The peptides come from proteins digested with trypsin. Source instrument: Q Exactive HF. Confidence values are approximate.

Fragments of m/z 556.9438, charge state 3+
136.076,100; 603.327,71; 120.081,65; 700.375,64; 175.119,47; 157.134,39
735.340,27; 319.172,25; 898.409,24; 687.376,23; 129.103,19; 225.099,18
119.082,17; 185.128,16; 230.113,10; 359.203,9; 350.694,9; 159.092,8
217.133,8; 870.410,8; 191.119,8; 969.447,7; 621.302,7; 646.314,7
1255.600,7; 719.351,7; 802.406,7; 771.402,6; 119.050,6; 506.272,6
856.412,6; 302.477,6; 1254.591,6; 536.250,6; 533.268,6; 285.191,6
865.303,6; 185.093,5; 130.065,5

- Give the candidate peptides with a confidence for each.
  SHPLGEGGYAPPFPSR
Match probability: 99%

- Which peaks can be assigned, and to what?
  m/z 120.081: Imm-F
m/z 136.076: Imm-Y
m/z 175.119: y1
m/z 185.093: internal PS
m/z 225.099: b2
m/z 350.694: y6++
m/z 359.203: y3
m/z 506.272: y4
m/z 603.327: y5
m/z 621.302: b6
m/z 700.375: y6
m/z 735.340: b8
m/z 870.410: a9
m/z 898.409: b9
m/z 969.447: b10